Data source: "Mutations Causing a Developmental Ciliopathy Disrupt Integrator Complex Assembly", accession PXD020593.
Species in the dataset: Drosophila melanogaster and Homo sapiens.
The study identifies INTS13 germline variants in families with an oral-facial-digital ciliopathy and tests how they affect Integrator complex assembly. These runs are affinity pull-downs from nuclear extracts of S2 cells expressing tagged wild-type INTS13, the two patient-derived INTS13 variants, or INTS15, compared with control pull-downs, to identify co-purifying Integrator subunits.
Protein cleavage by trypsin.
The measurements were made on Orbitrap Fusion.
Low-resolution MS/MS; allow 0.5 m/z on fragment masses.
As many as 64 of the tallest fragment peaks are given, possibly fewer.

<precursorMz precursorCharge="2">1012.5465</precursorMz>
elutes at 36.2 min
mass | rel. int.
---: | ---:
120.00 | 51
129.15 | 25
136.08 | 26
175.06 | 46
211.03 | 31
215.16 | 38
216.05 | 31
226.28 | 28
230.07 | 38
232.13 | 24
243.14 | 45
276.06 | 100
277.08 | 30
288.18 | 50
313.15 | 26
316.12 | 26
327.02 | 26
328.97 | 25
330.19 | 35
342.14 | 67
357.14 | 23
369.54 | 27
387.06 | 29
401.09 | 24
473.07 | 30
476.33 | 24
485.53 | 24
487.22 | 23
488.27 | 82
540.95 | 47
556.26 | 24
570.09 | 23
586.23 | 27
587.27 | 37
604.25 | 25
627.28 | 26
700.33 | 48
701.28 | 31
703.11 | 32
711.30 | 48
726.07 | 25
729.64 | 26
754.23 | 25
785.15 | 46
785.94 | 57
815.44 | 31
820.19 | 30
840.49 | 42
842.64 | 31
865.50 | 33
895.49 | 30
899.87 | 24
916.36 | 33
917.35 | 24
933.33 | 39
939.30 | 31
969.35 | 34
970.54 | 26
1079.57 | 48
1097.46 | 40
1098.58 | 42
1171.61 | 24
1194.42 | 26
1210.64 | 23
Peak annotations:
175.06 → y1 +R
288.18 → y2 +L
401.09 → y3 +I
488.27 → y4 +S
815.44 → y7 +DIV
916.36 → y8 +T
1079.57 → y9 +Y
711.30 → y12^2 +LNN
939.30 → y16^2
276.06 → b2 +FQ
604.25 → b5 +QSL
387.06 → b3-NH3
473.07 → b4-H2O
586.23 → b5-H2O
587.27 → y5 or b5-NH3
700.33 → y6 or b6-NH3
136.08 → imm(Y)
917.35 → y8 iso1
Peptide call: FQQSLLNNYTDIVSILR (prob. 99%)
Calculated monoisotopic mass: 2023.0738 Da; Precursor mass error: +2.3 ppm; Matched intensity: 33%; Cleavages seen: 10 of 16; Organism: Drosophila melanogaster; Observed mass: 2023.078 Da; Residues whose order the peaks leave open: Q3-L5, L6-N8, D11-V13